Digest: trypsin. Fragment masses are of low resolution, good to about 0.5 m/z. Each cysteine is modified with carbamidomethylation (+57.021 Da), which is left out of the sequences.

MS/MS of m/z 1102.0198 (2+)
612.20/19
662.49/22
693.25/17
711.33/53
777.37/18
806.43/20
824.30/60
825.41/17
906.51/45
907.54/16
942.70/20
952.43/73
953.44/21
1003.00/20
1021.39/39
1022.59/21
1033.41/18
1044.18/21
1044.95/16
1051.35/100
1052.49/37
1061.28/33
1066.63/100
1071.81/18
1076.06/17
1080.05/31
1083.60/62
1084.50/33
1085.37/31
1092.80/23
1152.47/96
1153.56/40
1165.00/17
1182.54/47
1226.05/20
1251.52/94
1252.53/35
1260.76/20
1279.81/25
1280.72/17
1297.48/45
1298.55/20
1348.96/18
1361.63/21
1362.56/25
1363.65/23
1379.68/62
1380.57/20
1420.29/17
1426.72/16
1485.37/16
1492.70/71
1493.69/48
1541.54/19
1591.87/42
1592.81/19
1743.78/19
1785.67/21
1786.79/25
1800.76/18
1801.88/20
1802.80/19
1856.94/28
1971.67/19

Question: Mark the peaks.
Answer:
* 662.49 = y6
* 777.37 = y7 +D
* 906.51 = y8 +E
* 1021.39 = y9 +D
* 1152.47 = y10 +M
* 1251.52 = y11 +V
* 1379.68 = y12 +Q
* 1492.70 = y13 +L
* 1591.87 = y14 +V
* 612.20 = b5
* 711.33 = b6 +V
* 824.30 = b7 +L
* 952.43 = b8 +Q
* 1051.35 = b9 +V
* 1182.54 = b10 +M
* 1297.48 = b11 +D
* 1426.72 = b12 +E
* 1541.54 = b13 +D
* 1785.67 = b15 +LM
* 1856.94 = b16 +A
* 1361.63 = y12-H2O
* 1362.56 = y12-NH3
* 693.25 = b6-H2O
* 806.43 = b7-H2O
* 1033.41 = b9-H2O or y18++
* 1092.80 = precursor-H2O++
* 825.41 = b7 M+1
* 907.54 = y8 M+1
* 953.44 = b8 M+1
* 1052.49 = b9 M+1
* 1153.56 = y10 M+1
* 1252.53 = y11 M+1
* 1298.55 = b11 M+1
* 1363.65 = y12-NH3 M+1
* 1380.57 = y12 M+1
* 1493.69 = y13 M+1
* 1592.81 = y14 M+1
* 1786.79 = b15 M+1

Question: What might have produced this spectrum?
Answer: HSEEEVLQVMDEDLMALSK
Assignment confidence: secure
Could also be: none found

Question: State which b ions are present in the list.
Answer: b5, b6, b7, b8, b9, b10, b11, b12, b13, b15 and b16.

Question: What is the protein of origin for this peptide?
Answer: Failed axon connections-like protein (A0A8W8KY14), residues 195 to 213 (other genes whose proteins hold it: 5).

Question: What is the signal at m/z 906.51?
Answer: Peak at m/z 906.51, assigned y8: the last 8 residues (EDLMALSK), charge 1+.